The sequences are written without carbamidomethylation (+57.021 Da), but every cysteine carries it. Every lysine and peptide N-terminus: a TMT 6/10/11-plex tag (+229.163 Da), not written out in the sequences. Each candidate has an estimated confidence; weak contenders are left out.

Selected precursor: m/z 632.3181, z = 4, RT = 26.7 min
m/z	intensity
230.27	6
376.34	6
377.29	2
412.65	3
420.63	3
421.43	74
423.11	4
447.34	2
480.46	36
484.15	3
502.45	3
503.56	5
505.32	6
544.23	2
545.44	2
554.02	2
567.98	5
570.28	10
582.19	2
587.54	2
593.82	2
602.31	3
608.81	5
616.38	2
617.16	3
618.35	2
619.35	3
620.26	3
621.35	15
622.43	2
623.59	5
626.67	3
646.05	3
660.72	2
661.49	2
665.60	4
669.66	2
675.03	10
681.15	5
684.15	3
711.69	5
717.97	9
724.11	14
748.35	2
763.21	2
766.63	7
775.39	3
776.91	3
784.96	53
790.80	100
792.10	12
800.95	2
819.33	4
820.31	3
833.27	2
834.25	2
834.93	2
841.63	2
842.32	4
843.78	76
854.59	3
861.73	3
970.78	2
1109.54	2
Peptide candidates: {"KQEDFMTTMDANEEK + a sodium ion in place of a proton (+21.982 Da) (site open)": "90%"}
Protein match: Spectrin beta chain, non-erythrocytic 1 (SPTBN1, Q01082) | Protein's organism: Homo sapiens | Precursor neutral mass: 2525.243 Da
Fragment matches:
m/z 376.34: y1
m/z 505.32: y2
m/z 421.43: y5^2
m/z 544.23: y7^2
m/z 480.46: b4^2
m/z 843.78: b10^2
m/z 377.29: y1+i

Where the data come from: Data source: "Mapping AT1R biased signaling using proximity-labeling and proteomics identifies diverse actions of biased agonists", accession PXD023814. Organism of origin: Homo sapiens. Experimental condition: material: cells (streptavidin-enriched proximity-labeled proteins); genotype: doxycycline-inducible AT1R-APEX overexpression; extract: biotin-streptavidin enrichment; method: TMT multiplexed labeling, Orbitrap. Enzyme used for proteolysis: trypsin. Spectra were acquired by CID fragmentation. Fragments were measured at unit resolution, so match them within 0.5 m/z.